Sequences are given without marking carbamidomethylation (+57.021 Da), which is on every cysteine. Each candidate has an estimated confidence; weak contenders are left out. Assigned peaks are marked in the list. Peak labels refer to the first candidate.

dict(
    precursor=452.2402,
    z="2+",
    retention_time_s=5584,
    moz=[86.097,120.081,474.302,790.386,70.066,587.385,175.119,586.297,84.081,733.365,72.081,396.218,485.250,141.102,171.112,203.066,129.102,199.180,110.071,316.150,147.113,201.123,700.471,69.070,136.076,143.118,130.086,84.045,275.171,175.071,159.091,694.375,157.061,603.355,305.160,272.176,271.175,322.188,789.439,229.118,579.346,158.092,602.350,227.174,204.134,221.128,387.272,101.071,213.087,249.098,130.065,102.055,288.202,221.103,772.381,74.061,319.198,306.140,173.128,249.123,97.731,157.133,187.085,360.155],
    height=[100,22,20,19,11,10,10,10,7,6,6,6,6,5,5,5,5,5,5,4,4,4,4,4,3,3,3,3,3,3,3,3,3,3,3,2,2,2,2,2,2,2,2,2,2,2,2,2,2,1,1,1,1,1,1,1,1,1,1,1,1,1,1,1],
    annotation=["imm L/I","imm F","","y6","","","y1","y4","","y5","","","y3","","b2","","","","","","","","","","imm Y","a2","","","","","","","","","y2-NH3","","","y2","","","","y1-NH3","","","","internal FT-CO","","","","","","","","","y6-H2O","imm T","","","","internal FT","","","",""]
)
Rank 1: IGFTYFR (confidence 99%)
Calculated mass: 902.4650 Da
Mass error: +0.9 ppm
Bonds covered: 6 of 6
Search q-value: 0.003
Species: Mus musculus
Stretches of unproven order: none

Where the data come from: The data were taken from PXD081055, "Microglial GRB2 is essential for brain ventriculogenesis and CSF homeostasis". Material from Mus musculus was analysed. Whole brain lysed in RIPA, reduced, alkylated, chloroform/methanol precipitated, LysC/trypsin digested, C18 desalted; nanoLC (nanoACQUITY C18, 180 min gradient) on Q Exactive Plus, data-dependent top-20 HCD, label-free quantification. Sample conditions: material: whole brain; genotype: microglia-specific Grb2 knockout (Cx3cr1-Cre Grb2 fl/fl); health: hydrocephalus. The sample was digested using trypsin. The measurements used Q Exactive Plus as the mass spectrometer and HCD for fragmentation.